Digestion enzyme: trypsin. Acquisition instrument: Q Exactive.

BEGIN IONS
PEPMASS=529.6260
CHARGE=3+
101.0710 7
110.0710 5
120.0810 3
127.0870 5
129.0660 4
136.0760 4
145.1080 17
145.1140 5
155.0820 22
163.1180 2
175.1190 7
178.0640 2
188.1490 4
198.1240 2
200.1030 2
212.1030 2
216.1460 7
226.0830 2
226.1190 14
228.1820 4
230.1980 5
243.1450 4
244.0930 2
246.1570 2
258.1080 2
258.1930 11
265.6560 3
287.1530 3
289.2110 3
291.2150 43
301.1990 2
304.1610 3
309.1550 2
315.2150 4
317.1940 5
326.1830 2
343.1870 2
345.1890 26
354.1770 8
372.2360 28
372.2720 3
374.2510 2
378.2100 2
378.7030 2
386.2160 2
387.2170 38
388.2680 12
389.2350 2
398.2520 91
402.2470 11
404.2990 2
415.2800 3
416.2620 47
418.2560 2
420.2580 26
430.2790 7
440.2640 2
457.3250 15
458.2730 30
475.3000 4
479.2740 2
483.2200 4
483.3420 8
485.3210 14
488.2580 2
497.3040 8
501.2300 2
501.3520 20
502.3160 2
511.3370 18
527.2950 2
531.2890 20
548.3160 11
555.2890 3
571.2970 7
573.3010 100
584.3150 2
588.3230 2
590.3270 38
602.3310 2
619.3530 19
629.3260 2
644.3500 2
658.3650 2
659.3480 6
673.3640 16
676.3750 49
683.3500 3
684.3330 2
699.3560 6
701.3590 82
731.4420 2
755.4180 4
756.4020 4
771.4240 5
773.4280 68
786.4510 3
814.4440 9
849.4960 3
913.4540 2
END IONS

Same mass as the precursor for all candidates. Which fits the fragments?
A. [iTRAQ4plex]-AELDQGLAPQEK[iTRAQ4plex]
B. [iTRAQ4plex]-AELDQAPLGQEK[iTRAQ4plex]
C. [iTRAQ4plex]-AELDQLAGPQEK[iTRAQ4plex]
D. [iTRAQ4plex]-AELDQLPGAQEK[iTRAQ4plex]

Option D, [iTRAQ4plex]-AELDQLPGAQEK[iTRAQ4plex]. Matches (b and y ions) = 8 for A, 8 for B, 11 for C and 13 for D.

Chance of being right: 0.99
Identified fragments:
573.3010	b4+
701.3590	b5+
773.4280	y6+
676.3750	y5+
291.2150	y1+
387.2170	y6++
458.2730	b3+
345.1890	b2+
420.2580	y2+
155.0820	int(PG)
531.2890	y3-NH3+
619.3530	y4+
145.1080	whole tag
673.3640	a5+
226.1190	int(PGA)
402.2470	y2-H2O+
548.3160	y3+
814.4440	b6+
354.1770	int(PGAQ)
101.0710	immonium Q
216.1460	b1+
430.2790	a3+
659.3480	y5-NH3+
317.1940	a2+
127.0870	int(PG-CO)
483.2200	int(PGAQE)
755.4180	y6-H2O+
756.4020	y6-NH3+
188.1490	a1+
129.0660	int(GA)
555.2890	b4-H2O+
265.6560	y3-H2O++
683.3500	b5-H2O+
786.4510	a6+
244.0930	int(DQ)
684.3330	b5-NH3+
440.2640	b3-H2O+
378.7030	y6-NH3++
658.3650	y5-H2O+
258.1080	int(QE)
602.3310	y4-NH3+
378.2100	y6-H2O++
200.1030	int(AQ)